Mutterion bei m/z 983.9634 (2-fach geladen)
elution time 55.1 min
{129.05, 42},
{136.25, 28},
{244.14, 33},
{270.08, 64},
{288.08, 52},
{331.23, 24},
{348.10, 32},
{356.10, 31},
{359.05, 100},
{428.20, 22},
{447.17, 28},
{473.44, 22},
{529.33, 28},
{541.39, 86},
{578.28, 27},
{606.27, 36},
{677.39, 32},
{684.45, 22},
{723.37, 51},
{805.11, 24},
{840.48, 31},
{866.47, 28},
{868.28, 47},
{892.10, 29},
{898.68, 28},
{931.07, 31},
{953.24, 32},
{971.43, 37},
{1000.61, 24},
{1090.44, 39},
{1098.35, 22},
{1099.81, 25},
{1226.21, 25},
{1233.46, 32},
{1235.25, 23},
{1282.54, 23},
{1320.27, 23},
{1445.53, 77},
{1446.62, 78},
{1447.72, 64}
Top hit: DTAAYPEEHLYVMVNSK (99%)
Modified residues: none | Calculated mass: 1965.9142 Da | Error: -1.0 ppm | Matched intensity: 51% | Bond coverage: 9 of 16 | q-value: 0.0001
Explained peaks: 129.05 = y1-H2O, 136.25 = imm. Y, 270.08 = b3-H2O, 288.08 = b3, 331.23 = a4 or y3-NH3, 348.10 = y3, 359.05 = b4, 447.17 = y4, 578.28 = y5, 677.39 = y6, 723.37 = y12^2, 805.11 = y13^2, 840.48 = y7 or y14^2, 953.24 = y8, 1090.44 = y9, 1445.53 = y12, 1446.62 = y12 13C

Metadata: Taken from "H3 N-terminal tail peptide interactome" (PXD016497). Material from Xenopus laevis was analysed. Conditions of this sample: material: egg extract; extract: biotinylated H3.3 N-terminal tail peptide pull-down, streptavidin beads. Protease for the digest: trypsin. Instrument: Orbitrap Fusion (fragmentation by HCD). Fragment tolerance: 0.5 m/z.